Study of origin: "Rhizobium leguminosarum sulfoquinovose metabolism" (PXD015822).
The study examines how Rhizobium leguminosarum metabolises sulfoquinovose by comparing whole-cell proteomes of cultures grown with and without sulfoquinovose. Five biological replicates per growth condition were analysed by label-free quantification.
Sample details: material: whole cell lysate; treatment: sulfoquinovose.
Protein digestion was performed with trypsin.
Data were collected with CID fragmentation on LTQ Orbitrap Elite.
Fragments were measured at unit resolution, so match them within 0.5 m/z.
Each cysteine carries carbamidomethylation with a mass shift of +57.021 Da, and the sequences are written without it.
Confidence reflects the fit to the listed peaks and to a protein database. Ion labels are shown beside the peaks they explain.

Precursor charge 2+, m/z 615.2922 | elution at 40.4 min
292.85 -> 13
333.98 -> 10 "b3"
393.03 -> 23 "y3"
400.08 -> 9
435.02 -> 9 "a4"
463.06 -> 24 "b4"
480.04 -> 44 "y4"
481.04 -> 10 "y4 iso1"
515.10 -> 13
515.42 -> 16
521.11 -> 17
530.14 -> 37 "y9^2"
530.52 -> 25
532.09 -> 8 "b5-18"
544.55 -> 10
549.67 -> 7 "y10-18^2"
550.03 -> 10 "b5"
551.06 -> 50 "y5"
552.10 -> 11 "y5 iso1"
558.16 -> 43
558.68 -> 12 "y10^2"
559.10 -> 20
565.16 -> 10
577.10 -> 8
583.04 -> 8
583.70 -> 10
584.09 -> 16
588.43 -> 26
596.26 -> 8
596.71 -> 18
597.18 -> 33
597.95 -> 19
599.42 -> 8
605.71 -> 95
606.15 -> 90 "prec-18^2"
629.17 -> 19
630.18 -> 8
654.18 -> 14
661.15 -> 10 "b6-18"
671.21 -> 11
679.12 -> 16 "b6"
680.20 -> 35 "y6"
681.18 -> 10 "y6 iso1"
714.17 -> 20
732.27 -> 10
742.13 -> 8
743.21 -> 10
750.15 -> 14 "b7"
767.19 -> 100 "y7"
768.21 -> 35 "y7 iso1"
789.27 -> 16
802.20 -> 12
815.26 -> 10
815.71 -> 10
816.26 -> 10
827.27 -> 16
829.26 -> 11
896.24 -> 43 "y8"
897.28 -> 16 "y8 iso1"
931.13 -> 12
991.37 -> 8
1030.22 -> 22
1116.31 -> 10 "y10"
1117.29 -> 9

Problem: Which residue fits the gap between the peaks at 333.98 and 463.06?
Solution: Gap of 129.08 observed, consistent with residue mass 129.04 for glutamate (E).

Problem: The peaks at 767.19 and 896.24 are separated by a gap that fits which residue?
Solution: With a residue mass of 129.04, glutamate (E) matches the gap of 129.05.

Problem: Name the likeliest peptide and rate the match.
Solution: LGYESEASFAR, probability 90%; else LGYESEAAFSR, probability 5%

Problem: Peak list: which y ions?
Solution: y3, y4, y5, y6, y7, y8, y9 and y10.

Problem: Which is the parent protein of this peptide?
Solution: AraC-like DNA-binding protein (GGE66_006259, A0A7W9ZZZ7, Rhizobium leguminosarum), residues 292 to 302; number of other genes with the same peptide: 6.

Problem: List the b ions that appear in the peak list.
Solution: b3, b4, b5, b6 and b7.

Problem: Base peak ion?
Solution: m/z 767.19 is assigned as y7, that is, the last 7 residues (SEASFAR), charge 1+.